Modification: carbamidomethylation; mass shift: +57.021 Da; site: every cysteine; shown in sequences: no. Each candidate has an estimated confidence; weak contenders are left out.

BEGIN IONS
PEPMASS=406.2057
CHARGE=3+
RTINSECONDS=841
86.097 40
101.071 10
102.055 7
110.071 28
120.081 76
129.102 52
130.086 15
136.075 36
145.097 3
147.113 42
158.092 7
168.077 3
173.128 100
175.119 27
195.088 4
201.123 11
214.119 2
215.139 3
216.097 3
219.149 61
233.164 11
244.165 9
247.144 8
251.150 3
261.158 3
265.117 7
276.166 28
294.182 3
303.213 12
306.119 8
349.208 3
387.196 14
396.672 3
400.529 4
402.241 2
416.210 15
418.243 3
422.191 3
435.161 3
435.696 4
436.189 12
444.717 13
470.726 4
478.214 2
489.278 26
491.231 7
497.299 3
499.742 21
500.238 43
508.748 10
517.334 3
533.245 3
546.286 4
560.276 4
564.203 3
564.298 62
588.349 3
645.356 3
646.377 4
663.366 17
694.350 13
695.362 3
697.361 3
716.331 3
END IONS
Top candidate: SLQGHEFDRK
Confidence: confident, 99%
Could also be: nothing close
Theoretical neutral mass: 1215.5996 Da
Explained intensity: 55%
Bond coverage: 7 of 9
Organism: Nasonia vitripennis
Measured neutral mass: 1215.595 Da
Order taken from the database: S1-L2, E6-F7
Annotated peaks: 147.11 -> y1, 303.21 -> y2, 418.24 -> y3, 694.35 -> y5, 416.21 -> y6++, 444.72 -> y7++, 508.75 -> y8++, 201.12 -> b2, 129.10 -> y1-H2O, 130.09 -> y1-NH3, 499.74 -> y8-H2O++, 500.24 -> y8-NH3++, 173.13 -> a2, 400.53 -> p-NH3+++, 195.09 -> int. GH, 86.10 -> Imm-L/I, 101.07 -> Imm-Q, 102.06 -> Imm-E, 110.07 -> Imm-H, 120.08 -> Imm-F

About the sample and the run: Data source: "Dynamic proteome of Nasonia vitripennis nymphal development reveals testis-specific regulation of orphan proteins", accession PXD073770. The analysed material came from Nasonia vitripennis. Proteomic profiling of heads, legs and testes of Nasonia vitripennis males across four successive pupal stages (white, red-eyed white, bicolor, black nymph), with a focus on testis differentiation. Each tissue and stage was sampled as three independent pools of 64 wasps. Proteins were subjected to digestion with trypsin. The measurements were made on Q Exactive HF.